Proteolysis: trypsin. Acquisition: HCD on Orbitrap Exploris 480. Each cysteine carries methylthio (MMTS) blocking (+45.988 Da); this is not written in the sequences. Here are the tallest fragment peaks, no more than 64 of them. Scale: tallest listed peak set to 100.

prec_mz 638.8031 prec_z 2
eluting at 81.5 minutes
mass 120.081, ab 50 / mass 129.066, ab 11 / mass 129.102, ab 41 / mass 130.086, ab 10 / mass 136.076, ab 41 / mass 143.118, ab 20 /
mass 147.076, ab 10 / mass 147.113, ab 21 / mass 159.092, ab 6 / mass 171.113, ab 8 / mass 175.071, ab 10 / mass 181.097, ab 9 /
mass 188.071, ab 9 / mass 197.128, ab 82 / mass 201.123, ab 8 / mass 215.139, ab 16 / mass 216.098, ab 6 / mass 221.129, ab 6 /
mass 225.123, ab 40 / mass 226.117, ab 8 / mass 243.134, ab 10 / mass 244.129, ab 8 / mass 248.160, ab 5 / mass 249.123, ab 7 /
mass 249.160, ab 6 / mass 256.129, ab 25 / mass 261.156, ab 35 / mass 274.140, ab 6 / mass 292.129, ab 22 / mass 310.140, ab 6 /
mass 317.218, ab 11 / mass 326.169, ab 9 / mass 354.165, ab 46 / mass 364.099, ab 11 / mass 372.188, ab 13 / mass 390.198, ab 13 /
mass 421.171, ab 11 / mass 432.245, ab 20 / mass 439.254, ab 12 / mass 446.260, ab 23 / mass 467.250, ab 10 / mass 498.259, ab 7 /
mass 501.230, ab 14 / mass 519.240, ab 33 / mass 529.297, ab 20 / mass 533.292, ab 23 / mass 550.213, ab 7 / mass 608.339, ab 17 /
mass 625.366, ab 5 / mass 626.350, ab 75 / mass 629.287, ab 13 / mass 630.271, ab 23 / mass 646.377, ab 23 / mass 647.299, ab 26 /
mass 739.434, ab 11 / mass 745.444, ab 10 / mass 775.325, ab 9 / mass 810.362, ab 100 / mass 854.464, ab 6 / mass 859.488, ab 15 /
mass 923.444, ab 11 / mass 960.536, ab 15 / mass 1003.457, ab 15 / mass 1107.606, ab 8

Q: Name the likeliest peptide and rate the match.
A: [-17.0265]-QIEIYQEENK
ID confidence: confident

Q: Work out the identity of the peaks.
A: {"129.102": "y1-H2O", "130.086": "y1-NH3", "136.076": "Imm-Y", "147.113": "y1", "197.128": "a2", "215.139": "internal IE-CO", "225.123": "b2", "243.134": "internal IE", "244.129": "y2-NH3", "261.156": "y2", "292.129": "internal YQ", "326.169": "a3", "354.165": "b3", "372.188": "y3-H2O", "390.198": "y3", "421.171": "internal YQE", "439.254": "a4", "467.250": "b4", "501.230": "y4-H2O", "519.240": "y4", "550.213": "internal YQEE", "629.287": "y5-H2O", "630.271": "y5-NH3", "647.299": "y5", "810.362": "y6", "923.444": "y7"}
Probable second peptide in the scan: GIFTNVISPTTK, 2+, precursor 639.36. Ions: b2 171.113, y2 248.160, y4 446.260, y5 533.292, y6 646.377, y7 745.444, y8 859.488, y9 960.536, y10 1107.606